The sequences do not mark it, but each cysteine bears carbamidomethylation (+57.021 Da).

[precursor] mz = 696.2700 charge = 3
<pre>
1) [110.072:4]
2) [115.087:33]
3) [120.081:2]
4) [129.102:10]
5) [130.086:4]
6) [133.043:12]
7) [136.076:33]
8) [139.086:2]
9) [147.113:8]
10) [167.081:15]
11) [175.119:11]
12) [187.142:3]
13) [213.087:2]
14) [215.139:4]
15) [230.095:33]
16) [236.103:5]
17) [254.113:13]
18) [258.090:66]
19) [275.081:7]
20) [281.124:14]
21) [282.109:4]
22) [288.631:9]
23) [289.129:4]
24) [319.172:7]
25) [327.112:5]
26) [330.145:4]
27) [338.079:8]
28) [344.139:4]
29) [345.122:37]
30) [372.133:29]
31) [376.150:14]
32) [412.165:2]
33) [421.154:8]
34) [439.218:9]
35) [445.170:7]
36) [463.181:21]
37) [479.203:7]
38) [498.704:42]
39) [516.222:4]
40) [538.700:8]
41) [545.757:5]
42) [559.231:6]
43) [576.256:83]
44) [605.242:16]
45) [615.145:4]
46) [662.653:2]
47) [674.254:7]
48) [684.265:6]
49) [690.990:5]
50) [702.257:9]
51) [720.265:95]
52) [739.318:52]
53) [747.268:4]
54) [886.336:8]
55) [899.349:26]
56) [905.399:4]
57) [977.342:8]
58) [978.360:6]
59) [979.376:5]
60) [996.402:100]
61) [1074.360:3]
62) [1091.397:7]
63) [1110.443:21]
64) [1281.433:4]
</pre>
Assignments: y1 +R 175.119, y3 +GS 319.172, y4 +C 479.203, y5 +P 576.256, y5^2+ 288.631, y6 +Y 739.318, y7 +C 899.349, y8 +P 996.402, y8^2+ 498.704, y9 +N 1110.443, y11^2+ +PC 684.265, b2 +PC 258.090, b3 +S 345.122, b5 +PY 605.242, b6 +D 720.265, b8 +PC 977.342, b9 +N 1091.397, y5-NH3 559.231, y8-NH3 979.376, b3-H2O 327.112, b6-H2O 702.257, b9-NH3 1074.360, a2 230.095, int. DP 213.087, int. CN 275.081, int. PCN 372.133, int. PYD 376.150, int. PCY 421.154, int. SPYD 463.181, imm C(cam) 133.043, imm Y 136.076
Peptide candidates:
1) PCSPYDPCNPCYPCGSR (confident)
Intensity explained: 78%; Protein match: Outer dense fiber protein 1 (ODF1, Q14990); Residues: 226-242

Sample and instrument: Derived from Homo sapiens. Conditions of this sample: material: ejaculated spermatozoa. Fragmentation used: HCD.